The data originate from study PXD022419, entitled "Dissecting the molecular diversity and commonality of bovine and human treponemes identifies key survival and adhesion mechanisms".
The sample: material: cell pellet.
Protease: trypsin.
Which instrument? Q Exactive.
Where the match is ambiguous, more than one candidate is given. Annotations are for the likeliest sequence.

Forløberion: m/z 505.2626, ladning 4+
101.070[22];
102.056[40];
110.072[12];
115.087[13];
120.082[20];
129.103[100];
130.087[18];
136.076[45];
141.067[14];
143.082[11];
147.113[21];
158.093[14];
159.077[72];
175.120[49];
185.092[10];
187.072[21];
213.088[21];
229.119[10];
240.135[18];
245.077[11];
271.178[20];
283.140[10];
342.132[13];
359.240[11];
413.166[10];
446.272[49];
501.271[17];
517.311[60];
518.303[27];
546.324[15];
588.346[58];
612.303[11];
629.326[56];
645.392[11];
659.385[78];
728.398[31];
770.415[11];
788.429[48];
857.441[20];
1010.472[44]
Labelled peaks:
- 101.07: Q immonium
- 102.06: E immonium
- 129.10: y1-18
- 130.09: y1-17
- 136.08: Y immonium
- 147.11: y1
- 159.08: a2
- 187.07: b2
- 546.32: y5
- 645.39: y6
Best candidate: DANPDEALQKYQVGDKVK
Match confidence: tentative, 60%
Observed mass: 2017.021 Da
Likely also present: KAATEQVEAAASALR (3+), giving y1 175.12, b3 271.18, y3 359.24, y4 446.27, y5 517.31, y6 588.35, b6 629.33, y7 659.39, b7 728.40, y8 788.43, b8 857.44